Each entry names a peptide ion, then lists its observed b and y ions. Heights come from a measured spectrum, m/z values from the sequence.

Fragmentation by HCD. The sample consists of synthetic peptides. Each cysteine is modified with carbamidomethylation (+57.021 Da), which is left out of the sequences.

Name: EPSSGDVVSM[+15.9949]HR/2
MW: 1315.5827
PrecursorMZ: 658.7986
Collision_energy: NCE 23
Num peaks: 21
175.119 15 y1
227.103 8 b2
312.178 20 y2
372.695 6 y6++
401.167 7 b4
458.719 7 y8++
459.213 18 y3
502.235 21 y9++
545.751 77 y10++
546.245 100 y4
573.215 5 b6
594.277 77 y11++
645.314 69 y5
672.284 15 b7
744.382 39 y6
771.352 14 b8
859.409 21 y7
916.431 25 y8
1003.463 9 y9
1090.495 17 y10
1142.478 6 b11

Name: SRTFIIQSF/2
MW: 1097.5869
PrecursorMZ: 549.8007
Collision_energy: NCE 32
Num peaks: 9
166.086 97 y1
253.118 64 y2
359.716 4 b6++
381.177 6 y3
492.257 16 b4
605.341 100 b5
718.425 83 b6
846.483 84 b7
933.515 12 b8

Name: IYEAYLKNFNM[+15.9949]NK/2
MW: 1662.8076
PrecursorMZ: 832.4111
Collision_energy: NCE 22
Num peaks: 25
147.113 17 y1
261.156 31 y2
277.155 45 b2
406.197 40 b3
408.191 14 y3
477.234 58 b4
522.234 35 y4
629.816 87 y10++
640.298 59 b5
669.302 19 y5
694.337 69 y11++
702.337 13 b11++
753.382 61 b6
759.358 14 b12++
775.869 45 y12++
783.345 100 y6
881.477 19 b7
911.440 97 y7
995.520 15 b8
1024.524 74 y8
1142.588 21 b9
1187.588 44 y9
1258.625 34 y10
1387.667 24 y11
1403.666 11 b11

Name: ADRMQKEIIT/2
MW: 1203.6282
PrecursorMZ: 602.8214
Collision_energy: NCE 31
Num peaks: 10
120.066 7 y1
233.150 22 y2
365.687 7 b6++
430.208 58 b7++
486.750 100 b8++
543.292 25 b9++
602.271 35 b5
730.366 28 b6
859.409 58 b7
972.493 51 b8

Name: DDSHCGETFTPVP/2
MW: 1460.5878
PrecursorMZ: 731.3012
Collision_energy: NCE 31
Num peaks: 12
116.071 100 y1
312.192 18 y3
413.239 6 y4
575.709 19 b10++
615.183 9 b5
624.235 15 b11++
801.247 24 b7
902.294 23 b8
1049.363 14 b9
1150.411 28 b10
1346.532 10 b12
1346.568 10 y12

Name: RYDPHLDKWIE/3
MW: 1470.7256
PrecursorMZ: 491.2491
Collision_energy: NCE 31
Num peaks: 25
148.060 7 y1
261.145 6 y2
320.172 2 b2
335.159 2 b5++
345.676 1 y5++
391.701 1 b6++
402.219 1 y6++
435.199 100 b3
447.224 1 y3
449.214 2 b7++
470.748 14 y7++
513.262 3 b8++
519.274 16 y8++
532.251 4 b4
575.319 1 y4
576.788 1 y9++
606.301 5 b9++
662.844 1 b10++
669.310 2 b5
690.346 2 y5
782.394 1 b6
803.430 4 y6
897.421 1 b7
940.489 1 y7
1025.516 1 b8

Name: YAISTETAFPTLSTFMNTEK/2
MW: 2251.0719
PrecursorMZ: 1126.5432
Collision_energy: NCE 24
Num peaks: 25
147.113 1 y1
235.108 9 b2
348.192 5 b3
377.203 1 y3
435.224 3 b4
491.246 3 y4
622.286 4 y5
665.314 3 b6
766.362 4 b7
769.355 4 y6
837.399 8 b8
870.403 4 y7
952.951 2 y17++
957.435 10 y8
984.467 9 b9
1009.493 1 y18++
1070.519 2 y9
1171.566 4 y10
1268.619 100 y11
1415.688 43 y12
1486.725 13 y13
1587.772 14 y14
1716.815 7 y15
1817.863 3 y16
1904.895 4 y17

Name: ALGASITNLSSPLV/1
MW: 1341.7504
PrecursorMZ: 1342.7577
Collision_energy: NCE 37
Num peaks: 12
185.128 42 b2
231.170 22 y2
242.150 100 b3
313.187 46 b4
328.223 58 y3
400.219 66 b5
415.255 11 y4
502.287 2 y5
513.303 11 b6
614.351 9 b7
728.394 8 b8
841.478 8 b9

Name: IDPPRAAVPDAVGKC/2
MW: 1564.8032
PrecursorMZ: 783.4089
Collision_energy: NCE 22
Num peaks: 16
179.048 2 y1
229.118 1 b2
307.143 1 y2
364.165 2 y3
463.233 1 y4
534.270 2 y5
601.830 1 b12++
669.353 100 y13++
694.388 3 b14++
726.867 1 y14++
746.350 3 y7
820.468 3 b8
1032.547 1 b10
1103.584 1 b11
1202.653 2 b12
1259.674 1 b13

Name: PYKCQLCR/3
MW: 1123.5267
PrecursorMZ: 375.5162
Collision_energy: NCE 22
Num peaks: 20
168.078 1 y2++
175.119 3 y1
195.113 1 b3++
224.620 1 y3++
261.123 3 b2
275.128 3 b4++
335.150 15 y2
339.157 1 b5++
368.665 3 y5++
389.218 1 b3
395.699 2 b6++
432.713 30 y6++
448.234 15 y3
475.715 1 b7++
514.244 100 y7++
549.249 1 b4
576.292 5 y4
677.308 1 b5
736.323 18 y5
864.418 1 y6

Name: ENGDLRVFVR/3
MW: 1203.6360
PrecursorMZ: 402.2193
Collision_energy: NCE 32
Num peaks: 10
175.119 25 y1
244.093 1 b2
274.187 11 y2
338.716 14 y5++
395.258 100 y6++
421.256 19 y3
452.772 6 y7++
481.283 24 y8++
520.324 16 y4
538.304 13 y9++

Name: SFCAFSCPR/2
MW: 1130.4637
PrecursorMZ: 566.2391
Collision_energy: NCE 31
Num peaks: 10
175.119 17 y1
235.108 19 b2
272.172 15 y2
395.138 21 b3
432.202 14 y3
449.189 8 y7++
519.234 51 y4
666.303 100 y5
737.340 82 y6
897.371 98 y7

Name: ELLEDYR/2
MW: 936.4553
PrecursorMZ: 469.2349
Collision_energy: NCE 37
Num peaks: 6
175.119 100 y1
243.134 41 b2
338.182 80 y2
453.209 15 y3
582.252 18 y4
695.336 14 y5